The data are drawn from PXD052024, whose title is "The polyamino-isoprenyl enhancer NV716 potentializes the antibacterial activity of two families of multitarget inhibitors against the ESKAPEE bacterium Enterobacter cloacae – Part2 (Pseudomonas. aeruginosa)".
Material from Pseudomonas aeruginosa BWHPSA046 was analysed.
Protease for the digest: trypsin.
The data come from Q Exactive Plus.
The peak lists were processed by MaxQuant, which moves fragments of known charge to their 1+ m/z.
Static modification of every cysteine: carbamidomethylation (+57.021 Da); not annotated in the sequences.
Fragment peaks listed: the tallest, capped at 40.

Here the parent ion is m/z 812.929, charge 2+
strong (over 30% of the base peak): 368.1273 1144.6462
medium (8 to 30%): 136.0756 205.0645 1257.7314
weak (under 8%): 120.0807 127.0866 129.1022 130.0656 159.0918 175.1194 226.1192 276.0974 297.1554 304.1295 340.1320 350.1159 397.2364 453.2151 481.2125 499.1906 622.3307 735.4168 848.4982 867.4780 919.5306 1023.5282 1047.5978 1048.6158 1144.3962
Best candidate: M(+15.99)GYLPQALLNYLGR (almost certain)
Chemical formula: C74H117N19O20S; Share of listed intensity explained: 92%; Bond coverage: 9 of 13; Organism: Pseudomonas aeruginosa; Observed mass: 1623.843 Da; Residues whose order the peaks leave open: M1-G2, N10-G13
Matched peaks: y1 = 175.1194 | y5 = 622.3307 | y6 = 735.4168 | y7 = 848.4982 | y8 = 919.5306 | y9 = 1047.5978 | y10 = 1144.6462 | y11 = 1257.7314 | b2 = 205.0645 | b3 = 368.1273 | b4 = 481.2125 | b3-CH4SO = 304.1295 | b3-H2O = 350.1159 | a3 = 340.1320 | a4 = 453.2151 | int(PQ) = 226.1192 | int(PQA) = 297.1554 | Imm-Y = 136.0756